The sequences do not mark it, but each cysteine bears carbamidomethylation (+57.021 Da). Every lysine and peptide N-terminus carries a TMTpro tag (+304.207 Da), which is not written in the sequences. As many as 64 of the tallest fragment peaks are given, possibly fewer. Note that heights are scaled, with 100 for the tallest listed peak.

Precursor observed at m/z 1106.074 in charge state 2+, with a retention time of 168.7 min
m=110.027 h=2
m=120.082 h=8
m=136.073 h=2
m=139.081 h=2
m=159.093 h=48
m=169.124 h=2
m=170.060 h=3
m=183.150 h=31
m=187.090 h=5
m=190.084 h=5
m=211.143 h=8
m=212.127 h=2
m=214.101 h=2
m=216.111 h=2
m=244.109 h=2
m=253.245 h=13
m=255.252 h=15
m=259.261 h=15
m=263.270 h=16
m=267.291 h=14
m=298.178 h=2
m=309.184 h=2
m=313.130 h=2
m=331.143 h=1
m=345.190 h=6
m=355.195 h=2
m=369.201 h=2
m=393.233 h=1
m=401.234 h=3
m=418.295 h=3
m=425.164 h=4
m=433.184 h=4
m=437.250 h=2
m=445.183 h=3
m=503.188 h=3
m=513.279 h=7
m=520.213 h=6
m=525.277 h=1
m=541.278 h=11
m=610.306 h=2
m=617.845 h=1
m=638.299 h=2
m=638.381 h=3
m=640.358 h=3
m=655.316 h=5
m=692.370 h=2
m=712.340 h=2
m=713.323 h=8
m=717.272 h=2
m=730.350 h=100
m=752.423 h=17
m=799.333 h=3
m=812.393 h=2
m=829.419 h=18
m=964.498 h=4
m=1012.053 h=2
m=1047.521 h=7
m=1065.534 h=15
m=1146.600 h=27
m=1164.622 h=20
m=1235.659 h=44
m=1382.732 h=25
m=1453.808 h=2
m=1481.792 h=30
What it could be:
1. IGYNPDTVAFVPISGWNG (confidence 99%)
Calculated mass: 2210.1333 Da
Explained intensity: 77%
Bonds covered: 12 of 17
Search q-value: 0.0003
Precursor neutral mass: 2210.133 Da
Residues whose order the peaks leave open: G2-Y3, P5-D6, P12-I13, G15-W16, N17-G18
Assignments: 120.082 immonium F | 136.073 immonium Y | 159.093 immonium W | 183.150 int. PI-28 | 190.084 y2 | 211.143 int. PI | 216.111 int. GW-28 | 244.109 int. GW | 298.178 int. PIS | 355.195 int. PISG | 418.295 b1 | 433.184 y4 | 445.183 int. SGWN | 503.188 y5-17 | 520.213 y5 | 541.278 int. PISGW | 638.381 b3 | 655.316 int. PISGWN | 712.340 y7-18 | 713.323 y7-17 | 730.350 y7 | 752.423 b4 | 812.393 y8-17 | 829.419 y8 | 964.498 b6 | 1047.521 y10 | 1065.534 b7 | 1146.600 y11 | 1164.622 b8 | 1235.659 b9 | 1382.732 b10 | 1481.792 b11

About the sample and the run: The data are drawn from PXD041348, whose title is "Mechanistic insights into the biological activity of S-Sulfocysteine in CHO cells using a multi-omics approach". The specimen is from Cricetulus griseus. Sample conditions: run type: fraction series; strain: CHO-K1 GS; material: cells; extract: tryptic peptides, high pH reversed-phase fraction; fraction: fraction 3. Proteolysis was carried out with trypsin. The instrument was timsTOF Pro.